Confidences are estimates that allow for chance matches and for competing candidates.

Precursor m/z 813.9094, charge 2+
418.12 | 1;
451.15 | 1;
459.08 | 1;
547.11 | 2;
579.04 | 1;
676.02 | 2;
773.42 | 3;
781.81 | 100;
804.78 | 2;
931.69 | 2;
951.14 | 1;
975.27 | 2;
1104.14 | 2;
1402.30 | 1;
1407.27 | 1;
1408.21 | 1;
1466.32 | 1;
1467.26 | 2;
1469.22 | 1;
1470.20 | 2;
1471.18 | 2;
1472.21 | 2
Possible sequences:
* [+304.2071]-LEEWIEM[+15.9949]SNR: 0.90
PTMs: a TMTpro tag on the N-terminus and oxidation on M7
Formula: C64[13C]7H112N16[15N]2O23S
Monoisotopic mass: 1625.8044 Da
Backbone bonds with an ion: 2 of 9
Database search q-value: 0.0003
Order not shown by the fragments: L1-I5, M7-R10
Assignments: precursor-H2O²⁺ = 804.78, b(6) = 1104.14, b(5) = 975.27

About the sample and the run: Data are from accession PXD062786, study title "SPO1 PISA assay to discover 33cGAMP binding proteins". Taxonomy: Bacillus phage SPO1. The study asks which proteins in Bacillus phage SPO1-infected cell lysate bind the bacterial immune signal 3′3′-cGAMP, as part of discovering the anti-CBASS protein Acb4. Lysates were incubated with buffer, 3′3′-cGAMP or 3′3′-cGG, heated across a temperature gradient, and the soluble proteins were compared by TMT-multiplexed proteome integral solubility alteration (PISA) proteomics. Experimental condition: material: phage-infected cell lysate; extract: soluble protein after heat treatment (PISA); multiplexed conditions: buffer control, 3′3′-cGAMP 200 µM, 3′3′-cGG 200 µM; heat gradient 48–58 °C. Protein digestion was performed with trypsin. Measured on Orbitrap Eclipse (CID). Fragments were measured at unit resolution, so match them within 0.5 m/z.